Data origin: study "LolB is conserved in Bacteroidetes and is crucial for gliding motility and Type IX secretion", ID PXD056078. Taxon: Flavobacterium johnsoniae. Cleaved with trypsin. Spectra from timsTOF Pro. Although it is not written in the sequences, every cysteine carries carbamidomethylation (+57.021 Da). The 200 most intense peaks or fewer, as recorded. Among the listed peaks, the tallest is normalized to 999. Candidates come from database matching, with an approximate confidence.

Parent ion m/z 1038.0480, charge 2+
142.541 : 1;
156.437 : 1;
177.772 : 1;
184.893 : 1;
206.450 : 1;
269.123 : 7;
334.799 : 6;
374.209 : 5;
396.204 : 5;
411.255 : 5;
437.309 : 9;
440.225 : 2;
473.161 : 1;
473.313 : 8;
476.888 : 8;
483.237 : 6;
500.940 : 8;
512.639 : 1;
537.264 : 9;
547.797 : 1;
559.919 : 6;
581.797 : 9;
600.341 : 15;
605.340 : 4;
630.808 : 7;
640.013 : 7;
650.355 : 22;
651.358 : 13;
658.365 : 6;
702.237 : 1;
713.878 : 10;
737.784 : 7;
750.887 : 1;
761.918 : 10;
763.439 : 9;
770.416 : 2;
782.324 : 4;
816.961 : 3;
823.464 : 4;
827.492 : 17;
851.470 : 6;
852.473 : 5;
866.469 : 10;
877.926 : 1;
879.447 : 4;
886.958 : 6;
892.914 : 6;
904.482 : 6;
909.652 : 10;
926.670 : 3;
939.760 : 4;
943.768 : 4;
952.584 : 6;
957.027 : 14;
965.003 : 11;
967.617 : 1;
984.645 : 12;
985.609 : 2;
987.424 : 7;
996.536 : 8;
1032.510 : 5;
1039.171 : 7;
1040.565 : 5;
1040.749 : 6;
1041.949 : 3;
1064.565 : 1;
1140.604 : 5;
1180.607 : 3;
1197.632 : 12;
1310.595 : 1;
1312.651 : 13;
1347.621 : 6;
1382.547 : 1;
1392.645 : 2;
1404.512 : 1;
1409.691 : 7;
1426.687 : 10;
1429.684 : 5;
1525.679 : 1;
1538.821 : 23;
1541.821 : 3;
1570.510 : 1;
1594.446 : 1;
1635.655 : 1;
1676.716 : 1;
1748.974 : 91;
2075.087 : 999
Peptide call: YYPIIIDGQNANIERPAK
Probability correct: 90%
Theoretical neutral mass: 2074.0847 Da
Intensity explained: 78%
Bond coverage: 8 of 17
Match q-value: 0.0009
Peptide ends: one end was not made by the enzyme
Order not shown by the fragments: P3-I4, Q9-I13, E14-A17
Assigned peaks: 600.341 -> y5; 1140.604 -> y10; 1197.632 -> y11; 1312.651 -> y12; 1538.821 -> y14; 1748.974 -> y16; 537.264 -> b4; 650.355 -> b5; 763.439 -> b6; 965.003 -> b17++; 1180.607 -> y11-NH3; 866.469 -> y16-NH3++; 2075.087 -> precursor; 651.358 -> b5 M+1